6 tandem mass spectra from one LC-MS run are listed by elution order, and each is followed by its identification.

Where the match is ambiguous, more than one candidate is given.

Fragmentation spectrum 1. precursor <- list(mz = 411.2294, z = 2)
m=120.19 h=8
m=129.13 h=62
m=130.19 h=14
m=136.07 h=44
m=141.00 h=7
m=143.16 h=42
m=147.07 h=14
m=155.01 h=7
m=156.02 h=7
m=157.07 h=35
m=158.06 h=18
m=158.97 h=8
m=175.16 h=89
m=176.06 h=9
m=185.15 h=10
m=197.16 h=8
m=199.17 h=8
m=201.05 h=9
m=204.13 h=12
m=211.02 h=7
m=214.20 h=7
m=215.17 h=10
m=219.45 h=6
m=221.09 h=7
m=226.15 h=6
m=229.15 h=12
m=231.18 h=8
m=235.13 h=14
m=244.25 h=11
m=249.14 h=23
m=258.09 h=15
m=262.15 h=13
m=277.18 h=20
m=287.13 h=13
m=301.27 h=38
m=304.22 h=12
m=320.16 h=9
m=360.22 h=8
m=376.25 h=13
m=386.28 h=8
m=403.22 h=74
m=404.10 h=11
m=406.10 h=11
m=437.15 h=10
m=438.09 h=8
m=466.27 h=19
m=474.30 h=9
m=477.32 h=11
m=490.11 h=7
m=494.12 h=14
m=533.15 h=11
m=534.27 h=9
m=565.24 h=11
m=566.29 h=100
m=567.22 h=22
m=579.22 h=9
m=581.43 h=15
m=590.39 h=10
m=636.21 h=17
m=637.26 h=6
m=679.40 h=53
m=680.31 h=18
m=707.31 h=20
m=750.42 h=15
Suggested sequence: AALYVER
Conf.: 99%
Not ruled out: none
Mods: none; Calculated mass: 820.4443 Da; Precursor error: -0.1 ppm; Matched intensity: 45%; Source protein: MaoC-like dehydratase (MSMEI_0364, I7F5F7); Species: Mycolicibacterium smegmatis; Neutral mass: 820.444 Da; Residues the ladder does not order: none
What each peak is: 136.07 is imm(Y) | 143.16 is b2 | 157.07 is y1-18 | 175.16 is y1 | 287.13 is y2-17 | 304.22 is y2 | 403.22 is y3 | 404.10 is y3 iso1 | 566.29 is y4 | 567.22 is y4 iso1 | 679.40 is y5 | 680.31 is y5 iso1 | 750.42 is y6

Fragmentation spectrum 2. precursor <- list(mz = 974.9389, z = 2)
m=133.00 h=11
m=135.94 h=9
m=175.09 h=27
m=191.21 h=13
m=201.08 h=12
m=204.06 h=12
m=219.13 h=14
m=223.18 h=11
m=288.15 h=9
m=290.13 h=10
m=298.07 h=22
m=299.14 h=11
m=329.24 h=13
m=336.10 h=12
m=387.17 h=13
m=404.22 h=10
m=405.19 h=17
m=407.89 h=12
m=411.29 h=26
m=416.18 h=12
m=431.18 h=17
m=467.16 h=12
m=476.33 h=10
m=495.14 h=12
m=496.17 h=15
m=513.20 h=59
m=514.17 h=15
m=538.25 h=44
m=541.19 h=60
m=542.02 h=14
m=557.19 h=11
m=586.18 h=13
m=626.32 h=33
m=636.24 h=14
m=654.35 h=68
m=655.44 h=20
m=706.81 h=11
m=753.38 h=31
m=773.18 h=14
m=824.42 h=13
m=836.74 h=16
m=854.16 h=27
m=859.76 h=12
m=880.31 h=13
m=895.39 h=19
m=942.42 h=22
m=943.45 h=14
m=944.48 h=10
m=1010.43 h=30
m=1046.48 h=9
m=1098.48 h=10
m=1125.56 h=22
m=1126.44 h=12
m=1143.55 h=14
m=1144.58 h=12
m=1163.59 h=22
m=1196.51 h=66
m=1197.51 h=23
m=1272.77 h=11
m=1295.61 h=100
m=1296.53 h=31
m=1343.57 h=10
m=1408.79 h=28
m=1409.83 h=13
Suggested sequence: SGVC[Carbamidomethyl]HIVADDELDAYER
Conf.: 99%
Not ruled out: none
Mods: carbamidomethylation on C4; Calculated mass: 1947.8633 Da; Precursor error: -0.0 ppm; Matched intensity: 56%; Source protein: Propionyl-CoA carboxylase beta chain (MSMEG_4329, A0R0B6); Species: Mycolicibacterium smegmatis; Neutral mass: 1947.863 Da; Residues the ladder does not order: S1-C4, E11-D13, Y15-E16
What each peak is: 135.94 is imm(Y) | 175.09 is y1 | 404.22 is b4 | 467.16 is y3 | 513.20 is a5 | 538.25 is y4 | 541.19 is b5 | 542.02 is b5 iso1 | 626.32 is a6 | 636.24 is y5-17 or b6-18 | 654.35 is b6 | 655.44 is b6 iso1 | 753.38 is b7 | 824.42 is b8 | 895.39 is y7 | 1010.43 is y8 | 1125.56 is y9 | 1126.44 is y9 iso1 | 1196.51 is y10 | 1197.51 is y10 iso1 | 1295.61 is y11 | 1408.79 is y12 | 1409.83 is y12 iso1

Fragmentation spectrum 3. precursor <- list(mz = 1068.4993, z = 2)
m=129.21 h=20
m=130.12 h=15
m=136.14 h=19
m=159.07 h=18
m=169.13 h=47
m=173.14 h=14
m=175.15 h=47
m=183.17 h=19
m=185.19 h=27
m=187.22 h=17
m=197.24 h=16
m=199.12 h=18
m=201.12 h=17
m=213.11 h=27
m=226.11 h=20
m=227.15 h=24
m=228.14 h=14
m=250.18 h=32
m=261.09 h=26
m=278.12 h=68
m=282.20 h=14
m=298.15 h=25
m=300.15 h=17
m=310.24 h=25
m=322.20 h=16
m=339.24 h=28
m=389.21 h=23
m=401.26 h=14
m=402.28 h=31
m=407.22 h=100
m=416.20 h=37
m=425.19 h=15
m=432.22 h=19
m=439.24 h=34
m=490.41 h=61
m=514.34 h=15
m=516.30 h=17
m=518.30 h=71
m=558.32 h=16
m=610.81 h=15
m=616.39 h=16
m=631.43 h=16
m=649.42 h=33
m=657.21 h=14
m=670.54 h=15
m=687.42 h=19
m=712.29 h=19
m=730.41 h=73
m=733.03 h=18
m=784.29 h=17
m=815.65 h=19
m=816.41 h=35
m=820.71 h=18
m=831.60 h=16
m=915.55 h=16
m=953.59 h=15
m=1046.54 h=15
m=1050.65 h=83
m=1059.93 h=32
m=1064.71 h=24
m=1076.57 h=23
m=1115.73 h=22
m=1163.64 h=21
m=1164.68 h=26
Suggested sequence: NYEVPEAM[Oxidation]AAEVEASLPGSR
Conf.: 99%
Not ruled out: none
Mods: oxidation on M8; Calculated mass: 2134.9841 Da; Precursor error: -0.0 ppm; Matched intensity: 28%; Source protein: Purine nucleoside phosphorylase (MSMEG_4221, A0R010); Species: Mycolicibacterium smegmatis; Neutral mass: 2134.984 Da; Residues the ladder does not order: N1-Y2, V4-A9, A10-E11, S15-L16, P17-S19
What each peak is: 136.14 is imm(Y) | 175.15 is y1 | 250.18 is a2 | 261.09 is b2-17 | 278.12 is b2 | 389.21 is b3-18 | 407.22 is b3 | 416.20 is y4 | 558.32 is y11^2+ | 616.39 is y6 | 687.42 is y7 | 816.41 is y8 | 915.55 is y9 | 1059.93 is p-18^2+

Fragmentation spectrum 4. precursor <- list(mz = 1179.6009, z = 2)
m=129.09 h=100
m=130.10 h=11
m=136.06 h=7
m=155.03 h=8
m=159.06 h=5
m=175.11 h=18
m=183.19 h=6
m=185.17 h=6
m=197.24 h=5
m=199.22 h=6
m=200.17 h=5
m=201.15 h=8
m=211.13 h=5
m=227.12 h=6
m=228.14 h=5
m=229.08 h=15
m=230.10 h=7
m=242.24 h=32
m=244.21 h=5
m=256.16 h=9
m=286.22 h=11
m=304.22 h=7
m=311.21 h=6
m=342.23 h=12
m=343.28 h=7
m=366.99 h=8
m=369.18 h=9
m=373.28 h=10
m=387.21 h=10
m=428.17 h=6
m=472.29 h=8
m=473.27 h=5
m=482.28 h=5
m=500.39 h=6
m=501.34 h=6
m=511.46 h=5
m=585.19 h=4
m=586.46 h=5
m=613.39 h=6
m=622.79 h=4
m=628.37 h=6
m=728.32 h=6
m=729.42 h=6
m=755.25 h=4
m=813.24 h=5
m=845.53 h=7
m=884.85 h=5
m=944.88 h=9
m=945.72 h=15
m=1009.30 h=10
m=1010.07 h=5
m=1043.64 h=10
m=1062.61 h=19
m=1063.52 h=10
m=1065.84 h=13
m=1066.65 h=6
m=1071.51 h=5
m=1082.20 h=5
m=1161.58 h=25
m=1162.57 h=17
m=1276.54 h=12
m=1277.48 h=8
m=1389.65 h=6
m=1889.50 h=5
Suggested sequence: LDLKPGMTLLDVGC[Carbamidomethyl]GWGGALER
Conf.: 99%
Not ruled out: none
Mods: carbamidomethylation on C14; Calculated mass: 2357.1872 Da; Precursor error: +0.0 ppm; Matched intensity: 35%; Source protein: Methoxy mycolic acid synthase 1 (MSMEG_0913, A0QQX8); Species: Mycolicibacterium smegmatis; Neutral mass: 2357.187 Da; Residues the ladder does not order: L1-D2, P5-L9, G13-C14, G15-L20
What each peak is: 159.06 is imm(W) | 175.11 is y1 | 201.15 is a2 | 211.13 is b2-18 | 229.08 is b2 | 286.22 is y2-18 | 304.22 is y2 | 342.23 is b3 | 845.53 is y8 | 944.88 is y18^2+ | 1009.30 is y19^2+ | 1062.61 is y10 | 1063.52 is y10 iso1 | 1065.84 is y20^2+ | 1161.58 is y11 | 1162.57 is y11 iso1 | 1276.54 is y12 | 1277.48 is y12 iso1 | 1389.65 is y13

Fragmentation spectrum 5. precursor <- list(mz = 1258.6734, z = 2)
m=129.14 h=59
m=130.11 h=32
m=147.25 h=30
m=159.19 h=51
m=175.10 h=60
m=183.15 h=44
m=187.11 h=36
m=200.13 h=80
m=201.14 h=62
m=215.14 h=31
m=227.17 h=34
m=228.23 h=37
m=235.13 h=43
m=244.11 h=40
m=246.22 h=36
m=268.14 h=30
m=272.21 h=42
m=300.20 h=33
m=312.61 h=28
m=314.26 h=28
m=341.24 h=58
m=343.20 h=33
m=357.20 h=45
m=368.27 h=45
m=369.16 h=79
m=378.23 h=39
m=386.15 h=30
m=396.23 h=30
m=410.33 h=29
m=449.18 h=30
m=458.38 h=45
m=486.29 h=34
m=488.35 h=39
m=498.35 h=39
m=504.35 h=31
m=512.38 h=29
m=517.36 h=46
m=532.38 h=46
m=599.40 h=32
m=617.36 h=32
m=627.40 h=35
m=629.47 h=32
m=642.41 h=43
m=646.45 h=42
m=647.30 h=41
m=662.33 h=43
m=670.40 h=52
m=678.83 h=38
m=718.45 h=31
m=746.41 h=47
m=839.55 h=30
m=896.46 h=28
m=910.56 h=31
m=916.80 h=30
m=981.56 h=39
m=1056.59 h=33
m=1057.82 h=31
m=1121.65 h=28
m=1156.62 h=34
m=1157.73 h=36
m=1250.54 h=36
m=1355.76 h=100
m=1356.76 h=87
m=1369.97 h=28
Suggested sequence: QASVYDVATLLPHYAGTLVAAEVK
Conf.: 90%
Not ruled out: none
Mods: none; Calculated mass: 2515.3322 Da; Precursor error: +0.0 ppm; Matched intensity: 27%; Source protein: Phosphoglycerate kinase (pgk, A0QWW3); Species: Mycolicibacterium smegmatis; Neutral mass: 2515.332 Da; Residues the ladder does not order: Q1-A2, S3-V4, Y5-L11, P12-H13, Y14-V19, A20-E22
What each peak is: 129.14 is y1-18 | 147.25 is y1 | 183.15 is b2-17 | 200.13 is b2 | 228.23 is y2-18 | 246.22 is y2 | 368.27 is b4-18 | 369.16 is b4-17 | 386.15 is b4 | 517.36 is y5 | 1121.65 is y11 | 1355.76 is y13 | 1356.76 is y13 iso1

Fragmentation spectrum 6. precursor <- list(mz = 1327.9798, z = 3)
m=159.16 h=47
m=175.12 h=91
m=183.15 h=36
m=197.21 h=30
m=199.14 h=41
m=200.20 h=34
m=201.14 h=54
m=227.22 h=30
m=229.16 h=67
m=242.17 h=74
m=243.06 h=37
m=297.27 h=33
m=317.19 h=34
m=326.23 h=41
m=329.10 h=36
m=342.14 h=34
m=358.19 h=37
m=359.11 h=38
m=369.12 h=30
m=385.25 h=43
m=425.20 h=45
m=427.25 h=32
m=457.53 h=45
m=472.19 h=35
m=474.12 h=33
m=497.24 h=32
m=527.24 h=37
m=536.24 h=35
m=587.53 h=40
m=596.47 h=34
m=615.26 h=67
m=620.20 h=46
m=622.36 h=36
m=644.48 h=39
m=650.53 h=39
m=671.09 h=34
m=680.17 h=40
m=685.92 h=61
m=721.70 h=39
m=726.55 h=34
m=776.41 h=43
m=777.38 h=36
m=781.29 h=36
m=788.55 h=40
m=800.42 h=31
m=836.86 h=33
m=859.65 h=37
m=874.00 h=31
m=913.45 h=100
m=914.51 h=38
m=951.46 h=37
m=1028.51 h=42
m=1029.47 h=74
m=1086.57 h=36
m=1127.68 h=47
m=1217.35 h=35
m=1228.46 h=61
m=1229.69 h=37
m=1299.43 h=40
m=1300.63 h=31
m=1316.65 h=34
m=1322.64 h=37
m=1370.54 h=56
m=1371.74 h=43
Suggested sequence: IQDDWGVSDEVMRDLVNAGAVELVAATVDHGVSSEAAR
Conf.: 90%
Not ruled out: none
Mods: none; Calculated mass: 3980.9174 Da; Precursor error: +0.0 ppm; Matched intensity: 33%; Source protein: Aspartyl/glutamyl-tRNA(Asn/Gln) amidotransferase subunit B (gatB, A0QUX1); Species: Mycolicibacterium smegmatis; Neutral mass: 3980.918 Da; Residues the ladder does not order: I1-Q2, W5-A20, V21-V24, G31-V32, S33-E35
What each peak is: 159.16 is imm(W) | 175.12 is y1 | 242.17 is b2 | 317.19 is y3 | 329.10 is a3 | 472.19 is b4 | 620.20 is y6 | 776.41 is y8 | 913.45 is y9 | 914.51 is y9 iso1 | 1028.51 is y10 | 1086.57 is b20^2+ | 1127.68 is y11 | 1228.46 is y12 | 1299.43 is y13 | 1300.63 is y13 iso1 | 1370.54 is y14 | 1371.74 is y14 iso1

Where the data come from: The sample derives from Mycolicibacterium smegmatis. Proteins were cut into peptides with trypsin. Recorded on Orbitrap Fusion. Fragment tolerance: 0.5 m/z.